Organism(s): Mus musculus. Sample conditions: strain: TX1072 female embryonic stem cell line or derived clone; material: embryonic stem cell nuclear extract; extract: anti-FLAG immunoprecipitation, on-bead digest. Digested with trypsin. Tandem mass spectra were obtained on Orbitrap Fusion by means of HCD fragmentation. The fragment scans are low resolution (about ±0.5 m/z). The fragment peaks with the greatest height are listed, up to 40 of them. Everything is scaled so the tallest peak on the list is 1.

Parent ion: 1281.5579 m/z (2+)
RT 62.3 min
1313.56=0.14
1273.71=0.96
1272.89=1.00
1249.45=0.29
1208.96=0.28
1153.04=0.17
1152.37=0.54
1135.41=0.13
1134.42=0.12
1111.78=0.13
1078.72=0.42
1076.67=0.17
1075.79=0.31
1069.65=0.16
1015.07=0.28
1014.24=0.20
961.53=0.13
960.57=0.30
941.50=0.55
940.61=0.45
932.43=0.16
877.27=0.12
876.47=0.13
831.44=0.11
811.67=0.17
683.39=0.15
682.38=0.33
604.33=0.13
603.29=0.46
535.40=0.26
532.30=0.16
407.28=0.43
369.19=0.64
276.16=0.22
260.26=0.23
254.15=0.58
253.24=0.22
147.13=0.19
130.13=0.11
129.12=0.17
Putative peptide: RPDYAPMESSDEEDEEFQFIK
P(correct): 0.99
Competing matches: none found
PTMs: none | Monoisotopic mass: 2561.0904 Da | Mass error: +4.2 ppm | Intensity explained: 58% | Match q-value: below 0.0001 | Order not shown by the fragments: R1-P2, P6-M7, E12-D14
Explained peaks:
1313.56=0.14 = y10
1273.71=0.96 = none
1272.89=1.00 = parent-H2O++
1249.45=0.29 = b11
1208.96=0.28 = none
1153.04=0.17 = none
1152.37=0.54 = none
1135.41=0.13 = none
1134.42=0.12 = b10
1111.78=0.13 = none
1078.72=0.42 = b18++
1076.67=0.17 = none
1075.79=0.31 = none
1069.65=0.16 = none
1015.07=0.28 = none
1014.24=0.20 = none
961.53=0.13 = b8 M+1
960.57=0.30 = b8
941.50=0.55 = none
940.61=0.45 = y7
932.43=0.16 = a8
877.27=0.12 = none
876.47=0.13 = b15++
831.44=0.11 = b7
811.67=0.17 = none
683.39=0.15 = none
682.38=0.33 = y5
604.33=0.13 = b5 M+1
603.29=0.46 = b5
535.40=0.26 = y4
532.30=0.16 = b4
407.28=0.43 = y3
369.19=0.64 = b3
276.16=0.22 = none
260.26=0.23 = y2
254.15=0.58 = b2
253.24=0.22 = none
147.13=0.19 = y1
130.13=0.11 = none
129.12=0.17 = a1 or y1-H2O